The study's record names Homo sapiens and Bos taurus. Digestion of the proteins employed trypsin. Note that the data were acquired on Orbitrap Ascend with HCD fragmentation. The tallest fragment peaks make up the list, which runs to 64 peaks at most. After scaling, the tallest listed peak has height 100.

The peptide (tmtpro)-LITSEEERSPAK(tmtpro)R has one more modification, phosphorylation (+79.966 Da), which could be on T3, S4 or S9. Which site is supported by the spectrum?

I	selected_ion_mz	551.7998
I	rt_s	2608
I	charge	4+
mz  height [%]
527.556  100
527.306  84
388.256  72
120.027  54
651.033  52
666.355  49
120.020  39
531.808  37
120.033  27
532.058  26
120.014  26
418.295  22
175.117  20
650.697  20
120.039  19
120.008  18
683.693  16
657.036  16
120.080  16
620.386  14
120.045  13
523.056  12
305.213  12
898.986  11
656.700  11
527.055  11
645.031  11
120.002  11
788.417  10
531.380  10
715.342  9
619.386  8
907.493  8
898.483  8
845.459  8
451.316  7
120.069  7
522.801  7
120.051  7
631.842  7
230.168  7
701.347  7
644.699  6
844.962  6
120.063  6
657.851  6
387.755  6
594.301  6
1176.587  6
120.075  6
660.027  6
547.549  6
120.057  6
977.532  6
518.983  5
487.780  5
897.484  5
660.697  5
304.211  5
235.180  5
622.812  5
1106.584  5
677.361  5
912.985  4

Assigned site S9: (tmtpro)-LITSEEERS(ph)PAK(tmtpro)R. The signal assigned to b8 2+ at 631.842, b6 at 977.532 and b7 at 1106.584 is compatible with S9 and not with S4. b8 2+ at 631.842, b6 at 977.532 and b7 at 1106.584: consistent with S9, not with T3.

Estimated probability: 98%
Interpreted peaks:
- prec-H3PO4 4+ isotope, 527.56
- prec-H3PO4 4+, 527.31
- y4 2+, 388.26
- b9-H3PO4 2+, 666.36
- b1, 418.30
- y1, 175.12
- intact tag, 305.21
- y11-H3PO4 2+, 788.42
- b2, 531.38
- b9 2+, 715.34
- y12-H3PO4 2+ isotope, 845.46
- b8 2+, 631.84
- y12-H3PO4 2+, 844.96
- prec-NH3 4+, 547.55
- b6, 977.53
- y2 2+, 304.21
- b7, 1106.58
- b12 3+, 677.36